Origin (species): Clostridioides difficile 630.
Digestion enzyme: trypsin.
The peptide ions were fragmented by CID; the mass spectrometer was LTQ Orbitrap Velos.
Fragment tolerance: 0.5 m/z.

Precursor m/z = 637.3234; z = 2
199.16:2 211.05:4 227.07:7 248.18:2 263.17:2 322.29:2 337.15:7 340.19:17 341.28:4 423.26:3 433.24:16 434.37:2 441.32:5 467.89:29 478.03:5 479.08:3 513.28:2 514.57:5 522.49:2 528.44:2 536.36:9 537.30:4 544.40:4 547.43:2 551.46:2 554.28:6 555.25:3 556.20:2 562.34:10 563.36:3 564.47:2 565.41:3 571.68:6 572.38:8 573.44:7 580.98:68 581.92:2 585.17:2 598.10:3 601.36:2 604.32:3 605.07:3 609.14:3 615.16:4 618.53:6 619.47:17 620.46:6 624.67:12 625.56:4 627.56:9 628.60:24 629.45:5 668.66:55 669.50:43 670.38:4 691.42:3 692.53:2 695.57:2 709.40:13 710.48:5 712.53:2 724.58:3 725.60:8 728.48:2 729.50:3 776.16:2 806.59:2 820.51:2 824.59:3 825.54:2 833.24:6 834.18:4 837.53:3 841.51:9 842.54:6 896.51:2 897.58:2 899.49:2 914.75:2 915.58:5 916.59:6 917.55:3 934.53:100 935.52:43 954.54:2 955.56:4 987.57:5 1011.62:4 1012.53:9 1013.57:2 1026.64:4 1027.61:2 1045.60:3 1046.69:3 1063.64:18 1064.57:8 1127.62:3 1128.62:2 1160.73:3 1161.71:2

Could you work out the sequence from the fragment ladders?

Given a precursor m/z of 637.3234 and a charge of 2+, the neutral mass equals 1272.632 Da.

y ions, from the C-terminus, starting at water plus a proton (19.018):
y2 248.18: +229.16 = tentatively D + N, or K/Q + T, order unknown
y4 433.24: +185.06 = tentatively A + N, or G + K/Q, order unknown
y5 562.34: +129.10 = E
y6 709.40: +147.06 = F
y7 837.53: +128.13 = K/Q
y8 934.53: +97.00 = P
y9 1063.64: +129.11 = E
Taking the last y ion from MH+ leaves 210.00 = tentatively L/I + P, order unknown

b series, N-terminal end first, starting from the mass of a proton (1.007):
b? 340.19: +339.18 = unidentified residues
b? 565.41: +225.22 = tentatively K/Q + P, order unknown
b? 712.53: +147.12 = F
b? 841.51: +128.98 = E
b? 1026.64: +185.13 = tentatively A + N, or G + K/Q, order unknown
b? 1127.62: +100.98 = T
From the last b ion to the whole peptide (MH+ - H2O): 128.01 = K/Q

Sequence with mass gaps: {210.00}EP(K/Q)FE{185.13}T(K/Q).

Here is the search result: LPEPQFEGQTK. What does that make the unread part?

210.00 = LP (calculated 210.137)
185.13 = GQ (calculated 185.080)
Whole peptide: calculated 1272.635 Da, measured 1272.632.

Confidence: secure, 99%
Peak assignments:
248.18 → y2+
322.29 → b3-H2O+
340.19 → b3+
433.24 → y4+
434.37 → y4+ iso1
467.89 → y8++
544.40 → y5-H2O+
547.43 → b5-H2O+
562.34 → y5+
563.36 → y5+ iso1
565.41 → b5+
580.98 → y10++
628.60 → precursor-H2O++
691.42 → y6-H2O+
709.40 → y6+
710.48 → y6+ iso1
712.53 → b6+
820.51 → y7-NH3+
837.53 → y7+
841.51 → b7+
842.54 → b7+ iso1
916.59 → y8-H2O+
934.53 → y8+
935.52 → y8+ iso1
1026.64 → b9+
1027.61 → b9+ iso1
1045.60 → y9-H2O+
1063.64 → y9+
1064.57 → y9+ iso1
1127.62 → b10+
1128.62 → b10+ iso1